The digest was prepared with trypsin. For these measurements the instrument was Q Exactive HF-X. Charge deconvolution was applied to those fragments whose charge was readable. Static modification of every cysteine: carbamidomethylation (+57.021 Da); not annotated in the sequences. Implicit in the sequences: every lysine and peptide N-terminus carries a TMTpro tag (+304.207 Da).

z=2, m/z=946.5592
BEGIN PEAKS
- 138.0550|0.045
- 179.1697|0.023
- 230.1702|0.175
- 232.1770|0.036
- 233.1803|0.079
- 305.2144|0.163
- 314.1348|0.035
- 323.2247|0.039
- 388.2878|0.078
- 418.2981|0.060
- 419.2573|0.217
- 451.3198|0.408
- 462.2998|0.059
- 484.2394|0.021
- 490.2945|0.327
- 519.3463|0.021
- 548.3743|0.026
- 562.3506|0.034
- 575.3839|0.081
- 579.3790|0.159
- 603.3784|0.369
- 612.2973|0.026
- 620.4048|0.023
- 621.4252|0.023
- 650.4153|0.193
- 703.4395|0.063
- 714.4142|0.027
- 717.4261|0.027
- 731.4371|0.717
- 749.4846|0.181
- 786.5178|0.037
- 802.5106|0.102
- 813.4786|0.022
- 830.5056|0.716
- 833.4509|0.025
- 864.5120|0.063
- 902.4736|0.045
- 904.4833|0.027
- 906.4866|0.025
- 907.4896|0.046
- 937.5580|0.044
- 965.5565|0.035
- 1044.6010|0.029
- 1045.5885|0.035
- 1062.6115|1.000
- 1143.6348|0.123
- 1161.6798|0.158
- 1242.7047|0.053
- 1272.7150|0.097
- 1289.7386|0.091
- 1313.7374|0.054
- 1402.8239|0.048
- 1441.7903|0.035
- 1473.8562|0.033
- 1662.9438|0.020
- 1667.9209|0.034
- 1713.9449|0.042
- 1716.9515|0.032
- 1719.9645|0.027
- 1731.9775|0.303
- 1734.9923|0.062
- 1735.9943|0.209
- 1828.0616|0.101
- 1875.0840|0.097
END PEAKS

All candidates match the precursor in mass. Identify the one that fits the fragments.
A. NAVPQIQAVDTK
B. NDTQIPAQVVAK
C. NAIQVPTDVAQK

NAIQVPTDVAQK, labeled C. Matched b and y fragment ions: 7 for A, 5 for B and 20 for C.

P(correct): 99%
Marked peaks:
y1 451.3198
y2 579.3790
y3 650.4153
y4 749.4846
y5 864.5120
y6 965.5565
y7 1062.6115
y8 1161.6798
y9 1289.7386
y10 1402.8239
y11 1473.8562
b1 419.2573
b2 490.2945
b3 603.3784
b4 731.4371
b5 830.5056
b8 1143.6348
b9 1242.7047
b10 1313.7374
b11 1441.7903
y2-NH3 562.3506
y7-H2O 1044.6010
y7-NH3 1045.5885
y9-NH3 1272.7150
b4-NH3 714.4142
b5-NH3 813.4786
a2 462.2998
a3 575.3839
a4 703.4395
a5 802.5106
prec-H2O++ 937.5580
int. PTD 314.1348
int. PTDVA 484.2394
int. PTDVAQ 612.2973
tag ion 305.2144